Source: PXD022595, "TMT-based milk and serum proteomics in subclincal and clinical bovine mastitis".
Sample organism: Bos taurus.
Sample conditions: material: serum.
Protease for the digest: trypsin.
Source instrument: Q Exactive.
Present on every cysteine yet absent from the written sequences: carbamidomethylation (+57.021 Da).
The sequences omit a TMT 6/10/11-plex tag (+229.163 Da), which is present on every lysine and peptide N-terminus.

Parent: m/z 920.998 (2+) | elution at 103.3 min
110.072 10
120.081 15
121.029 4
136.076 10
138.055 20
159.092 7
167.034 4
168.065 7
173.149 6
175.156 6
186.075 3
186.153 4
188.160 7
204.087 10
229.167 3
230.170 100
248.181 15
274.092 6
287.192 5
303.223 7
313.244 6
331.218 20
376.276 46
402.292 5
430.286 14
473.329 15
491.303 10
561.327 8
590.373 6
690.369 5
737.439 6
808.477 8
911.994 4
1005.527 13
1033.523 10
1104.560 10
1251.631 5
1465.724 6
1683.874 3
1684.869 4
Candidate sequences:
  TVMEN(-nh3)FVAFVDK - 0.70
Neutral mass: 1839.981 Da
Matched peaks: imm. F at 120.081; intact tag at 230.170; a1+ at 303.223; b1+ at 331.218; y1+ at 376.276; a2+ at 402.292; b2+ at 430.286; y2+ at 491.303; b3+ at 561.327; y3+ at 590.373; b4+ at 690.369; y4+ at 737.439; y5+ at 808.477; precursor-H2O++ at 911.994; a7+ at 1005.527; b7+ at 1033.523; b8+ at 1104.560; b9+ at 1251.631; b11+ at 1465.724